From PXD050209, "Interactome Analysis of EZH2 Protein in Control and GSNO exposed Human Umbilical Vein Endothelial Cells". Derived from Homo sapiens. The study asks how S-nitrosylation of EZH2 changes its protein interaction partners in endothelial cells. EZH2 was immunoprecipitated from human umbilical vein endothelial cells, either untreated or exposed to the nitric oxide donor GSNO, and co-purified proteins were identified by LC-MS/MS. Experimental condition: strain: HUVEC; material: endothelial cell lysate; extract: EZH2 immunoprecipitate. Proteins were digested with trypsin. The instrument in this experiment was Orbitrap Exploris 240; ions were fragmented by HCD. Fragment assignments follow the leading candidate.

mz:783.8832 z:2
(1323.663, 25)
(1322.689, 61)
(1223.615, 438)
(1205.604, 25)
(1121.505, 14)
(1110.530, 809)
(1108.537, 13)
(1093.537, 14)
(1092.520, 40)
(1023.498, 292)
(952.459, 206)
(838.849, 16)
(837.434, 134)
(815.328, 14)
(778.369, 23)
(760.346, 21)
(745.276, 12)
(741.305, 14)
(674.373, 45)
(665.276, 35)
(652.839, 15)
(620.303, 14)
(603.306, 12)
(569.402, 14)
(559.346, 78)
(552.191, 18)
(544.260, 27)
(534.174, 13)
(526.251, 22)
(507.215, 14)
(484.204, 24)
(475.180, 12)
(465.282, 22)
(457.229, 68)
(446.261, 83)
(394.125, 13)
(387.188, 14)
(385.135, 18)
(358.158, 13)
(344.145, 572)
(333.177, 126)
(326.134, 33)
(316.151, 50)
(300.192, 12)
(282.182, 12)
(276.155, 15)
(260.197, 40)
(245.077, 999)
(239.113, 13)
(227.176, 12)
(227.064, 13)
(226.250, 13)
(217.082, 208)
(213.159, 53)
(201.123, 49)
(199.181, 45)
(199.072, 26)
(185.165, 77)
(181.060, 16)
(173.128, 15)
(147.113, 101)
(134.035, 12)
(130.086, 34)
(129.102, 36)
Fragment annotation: {"y1-H2O": 129.102, "y1-NH3": 130.086, "y1": 147.113, "LS-CO internal": 173.128, "VL-CO internal": 185.165, "LL-CO internal": 199.181, "LS internal": 201.123, "VL internal": 213.159, "a2": 217.082, "b2-H2O": 227.064, "LL internal": 227.176, "b2": 245.077, "y2": 276.155, "VLS-H2O internal": 282.182, "VLS internal": 300.192, "a3": 316.151, "b3-H2O": 326.134, "y3": 333.177, "b3": 344.145, "LSAD internal": 387.188, "DYD internal": 394.125, "y4": 446.261, "b4": 457.229, "b5-H2O": 526.251, "b5": 544.260, "y5": 559.346, "y11-H2O 2+": 603.306, "y12-H2O 2+": 652.839, "y6": 674.373, "y7": 837.434, "y8": 952.459, "y9": 1023.498, "y10-H2O": 1092.520, "y10": 1110.530, "b10": 1121.505, "y11-H2O": 1205.604, "y11": 1223.615, "y12": 1322.689}
Interpretation: DEVLSADYDLLGEK (confidence 99%)
PTMs: none | Formula: C68H107N15O27 | Calculated monoisotopic mass: 1565.7461 Da | Precursor mass error: +3.7 ppm | Source protein: Polycomb protein EED (EED, O75530) | Taxon: Homo sapiens | Residues the ladder does not order: D1-E2